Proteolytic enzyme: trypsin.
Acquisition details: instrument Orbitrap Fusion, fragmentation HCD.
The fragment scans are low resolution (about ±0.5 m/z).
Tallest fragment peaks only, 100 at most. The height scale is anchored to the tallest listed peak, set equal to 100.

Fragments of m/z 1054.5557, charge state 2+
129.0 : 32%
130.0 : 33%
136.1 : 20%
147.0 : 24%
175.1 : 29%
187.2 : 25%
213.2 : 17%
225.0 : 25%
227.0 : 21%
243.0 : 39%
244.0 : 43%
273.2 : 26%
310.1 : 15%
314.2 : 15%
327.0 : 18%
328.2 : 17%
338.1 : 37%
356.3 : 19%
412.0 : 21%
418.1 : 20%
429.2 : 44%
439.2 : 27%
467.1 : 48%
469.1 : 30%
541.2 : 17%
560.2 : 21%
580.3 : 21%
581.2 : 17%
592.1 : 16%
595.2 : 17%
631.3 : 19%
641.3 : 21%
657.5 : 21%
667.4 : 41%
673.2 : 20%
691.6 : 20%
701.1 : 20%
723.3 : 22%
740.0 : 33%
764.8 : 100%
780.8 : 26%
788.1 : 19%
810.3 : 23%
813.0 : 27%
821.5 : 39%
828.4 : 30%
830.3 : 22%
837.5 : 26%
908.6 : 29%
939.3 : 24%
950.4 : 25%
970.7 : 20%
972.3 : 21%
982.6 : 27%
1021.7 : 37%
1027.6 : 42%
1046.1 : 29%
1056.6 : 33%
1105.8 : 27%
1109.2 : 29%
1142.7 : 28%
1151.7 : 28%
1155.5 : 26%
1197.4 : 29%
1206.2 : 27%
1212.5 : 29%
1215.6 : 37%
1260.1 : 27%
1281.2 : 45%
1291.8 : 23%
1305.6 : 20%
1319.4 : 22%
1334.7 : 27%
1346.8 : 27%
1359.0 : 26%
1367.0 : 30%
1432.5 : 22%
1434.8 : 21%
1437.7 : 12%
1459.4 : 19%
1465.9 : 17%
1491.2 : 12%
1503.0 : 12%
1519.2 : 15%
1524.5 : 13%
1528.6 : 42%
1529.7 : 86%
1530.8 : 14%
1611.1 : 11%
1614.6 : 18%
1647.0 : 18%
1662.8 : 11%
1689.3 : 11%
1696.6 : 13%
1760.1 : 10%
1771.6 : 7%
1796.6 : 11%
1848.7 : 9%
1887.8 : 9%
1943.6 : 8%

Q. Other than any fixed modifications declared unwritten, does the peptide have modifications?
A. Yes, the peptide is modified: cyclisation to pyroglutamate on the N-terminus.

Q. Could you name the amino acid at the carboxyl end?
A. Lysine, written K.

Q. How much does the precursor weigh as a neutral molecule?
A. 2107.097 Da, i.e. (m/z − 1.00728) × 2.

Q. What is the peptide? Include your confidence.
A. (-17.03)-QLLEIPSSGHLTIGSYPNAK
Estimated confidence: confident

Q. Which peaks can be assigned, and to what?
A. 129.0 = y1-18 | 130.0 = y1-17 | 136.1 = imm. Y | 147.0 = y1 | 225.0 = b2 | 310.1 = a3 | 314.2 = y3-18 | 338.1 = b3 | 429.2 = y4 | 439.2 = a4 | 467.1 = b4 | 580.3 = b5 | 592.1 = y5 or y11-18(2+) | 764.8 = y15(2+) | 821.5 = y16(2+) | 908.6 = b9 | 950.4 = y9 | 1027.6 = b10-18 | 1528.6 = y15 | 1662.8 = b16-17

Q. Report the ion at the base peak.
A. That peak, m/z 764.8, is y15(2+): the last 15 residues (PSSGHLTIGSYPNAK), charge 2+.

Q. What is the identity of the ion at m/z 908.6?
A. m/z 908.6 is labelled b9, which refers to the first 9 residues (QLLEIPSSG), charge 1+.

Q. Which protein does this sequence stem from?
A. Hamartin isoform X1 (tsc1.S, A0A8J0TG50), residues 1028 to 1047 (not unique: other genes encoding it, 2).

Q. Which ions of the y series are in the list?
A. y1, y4, y9, y15 and y16.